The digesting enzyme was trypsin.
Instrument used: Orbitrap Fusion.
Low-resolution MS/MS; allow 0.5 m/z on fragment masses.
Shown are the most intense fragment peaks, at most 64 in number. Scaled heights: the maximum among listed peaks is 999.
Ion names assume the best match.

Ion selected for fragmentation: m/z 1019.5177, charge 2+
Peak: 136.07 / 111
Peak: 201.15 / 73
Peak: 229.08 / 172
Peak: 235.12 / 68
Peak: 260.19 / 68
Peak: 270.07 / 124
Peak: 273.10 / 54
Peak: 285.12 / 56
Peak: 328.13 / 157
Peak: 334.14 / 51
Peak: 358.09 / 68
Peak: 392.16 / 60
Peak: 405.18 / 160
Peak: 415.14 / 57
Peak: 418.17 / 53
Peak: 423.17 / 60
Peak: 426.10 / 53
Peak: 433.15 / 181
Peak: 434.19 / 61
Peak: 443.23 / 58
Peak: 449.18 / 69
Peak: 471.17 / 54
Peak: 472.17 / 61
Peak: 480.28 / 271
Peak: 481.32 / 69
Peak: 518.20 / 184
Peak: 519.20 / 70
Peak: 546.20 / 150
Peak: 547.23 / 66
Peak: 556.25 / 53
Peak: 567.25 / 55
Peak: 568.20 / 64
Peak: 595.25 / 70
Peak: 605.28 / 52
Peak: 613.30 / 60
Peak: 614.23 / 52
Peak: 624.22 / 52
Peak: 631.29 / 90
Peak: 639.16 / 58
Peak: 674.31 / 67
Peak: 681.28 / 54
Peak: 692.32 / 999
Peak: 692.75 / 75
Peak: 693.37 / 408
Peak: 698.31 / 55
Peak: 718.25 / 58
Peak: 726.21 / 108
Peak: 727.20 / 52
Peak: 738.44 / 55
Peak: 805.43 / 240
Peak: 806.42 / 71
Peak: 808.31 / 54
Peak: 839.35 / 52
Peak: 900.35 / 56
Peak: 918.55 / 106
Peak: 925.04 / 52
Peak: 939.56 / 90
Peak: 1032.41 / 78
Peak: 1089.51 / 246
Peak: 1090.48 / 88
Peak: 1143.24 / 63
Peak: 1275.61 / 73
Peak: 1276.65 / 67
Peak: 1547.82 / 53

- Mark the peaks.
  260.19 y2 | 423.17 y3 | 480.28 y4 | 595.25 y5 | 692.32 y6 | 805.43 y7 | 918.55 y8 | 1032.41 y9 | 1089.51 y10 | 1275.61 y11 | 1547.82 y14 | 229.08 b2 | 328.13 b3 | 405.18 y3-H2O | 674.31 y6-H2O | 631.29 b6-H2O | 201.15 a2 | 136.07 imm Y | 481.32 y4 isotope | 806.42 y7 isotope | 1090.48 y10 isotope | 1276.65 y11 isotope

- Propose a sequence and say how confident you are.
  - IDVYGTNWGNLLPDGYLK: confident, 99%

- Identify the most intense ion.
  m/z 692.32 is assigned as y6, that is, the last 6 residues (PDGYLK), charge 1+.